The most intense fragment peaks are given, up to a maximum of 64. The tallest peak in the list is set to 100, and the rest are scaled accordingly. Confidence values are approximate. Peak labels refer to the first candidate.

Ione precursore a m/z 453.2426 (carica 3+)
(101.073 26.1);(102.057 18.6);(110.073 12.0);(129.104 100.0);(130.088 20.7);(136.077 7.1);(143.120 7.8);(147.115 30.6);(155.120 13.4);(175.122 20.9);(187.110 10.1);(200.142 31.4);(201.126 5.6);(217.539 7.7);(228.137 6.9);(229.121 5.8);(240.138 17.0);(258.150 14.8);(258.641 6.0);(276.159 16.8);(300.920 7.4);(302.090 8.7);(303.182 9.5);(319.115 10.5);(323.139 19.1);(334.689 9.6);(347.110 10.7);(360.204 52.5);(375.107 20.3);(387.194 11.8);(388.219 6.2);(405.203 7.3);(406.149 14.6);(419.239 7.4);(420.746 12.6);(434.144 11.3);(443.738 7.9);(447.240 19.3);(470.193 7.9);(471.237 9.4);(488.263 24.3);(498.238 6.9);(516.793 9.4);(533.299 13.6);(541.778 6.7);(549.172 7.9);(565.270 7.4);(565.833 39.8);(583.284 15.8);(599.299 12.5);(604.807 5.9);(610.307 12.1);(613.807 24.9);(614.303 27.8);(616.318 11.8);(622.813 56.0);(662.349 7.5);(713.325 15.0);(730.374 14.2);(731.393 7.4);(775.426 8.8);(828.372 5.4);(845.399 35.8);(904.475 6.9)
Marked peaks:
129.104	y1-H2O
622.813	y10++
147.115	y1
614.303	y10-NH3++
613.807	y10-H2O++
130.088	y1-NH3
447.240	parent-H2O+++
102.057	imm E
276.159	y2
583.284	b5
258.150	y2-H2O
533.299	y4
387.194	y3-H2O
516.793	y8++
775.426	y6
470.193	int. N(-nh3)DKE
443.738	y7-H2O++
662.349	y5
565.270	b5-H2O
405.203	y3
904.475	y7
541.778	b9++
388.219	y6++
258.641	y4-NH3++
Matches:
* LN(-nh3)DKELEKEEK [long shot]
Precursor neutral mass: 1356.706 Da

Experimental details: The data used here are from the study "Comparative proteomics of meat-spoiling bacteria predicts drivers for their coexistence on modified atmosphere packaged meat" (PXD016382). Experimental condition: material: bacterial cells; medium: meat simulation medium; time: exponential growth phase. The peptides result from digestion with trypsin. Tandem mass spectra were obtained on Q Exactive HF-X by means of HCD fragmentation.